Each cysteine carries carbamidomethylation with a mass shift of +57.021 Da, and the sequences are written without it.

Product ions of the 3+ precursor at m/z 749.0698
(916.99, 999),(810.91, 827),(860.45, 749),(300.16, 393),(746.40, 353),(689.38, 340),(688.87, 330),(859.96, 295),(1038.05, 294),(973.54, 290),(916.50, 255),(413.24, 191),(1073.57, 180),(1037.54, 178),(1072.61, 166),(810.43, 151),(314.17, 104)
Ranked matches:
1) VAEILVEN[Deamidated]GRPVEFGQALFR: strong, 90%
Mods: deamidation on N8
Monoisotopic mass: 2244.1903 Da
Precursor mass error: -1.2 ppm
Intensity explained: 81%
Cleavages seen: 8 of 19
Observed mass: 2244.188 Da
Assignments:
(916.99, 999) [y16^2+],(810.91, 827) [y14^2+],(860.45, 749) [y15^2+],(300.16, 393) [b3],(746.40, 353) [y13^2+],(689.38, 340) [y12^2+ M+1],(688.87, 330) [y12^2+],(859.96, 295) [unassigned],(1038.05, 294) [y18^2+],(973.54, 290) [y17^2+],(916.50, 255) [unassigned],(413.24, 191) [b4],(1073.57, 180) [y19^2+],(1037.54, 178) [unassigned],(1072.61, 166) [unassigned],(810.43, 151) [unassigned],(314.17, 104) [unassigned]

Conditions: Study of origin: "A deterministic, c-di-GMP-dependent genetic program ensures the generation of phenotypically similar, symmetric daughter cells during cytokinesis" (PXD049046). organism=Myxococcus xanthus. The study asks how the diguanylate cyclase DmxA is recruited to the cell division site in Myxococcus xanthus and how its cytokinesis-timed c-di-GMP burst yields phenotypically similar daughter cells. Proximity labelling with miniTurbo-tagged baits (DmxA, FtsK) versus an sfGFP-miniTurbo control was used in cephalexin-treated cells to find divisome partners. Proteolysis was carried out with trypsin. Fragmentation by HCD; spectra measured on Orbitrap Exploris 480.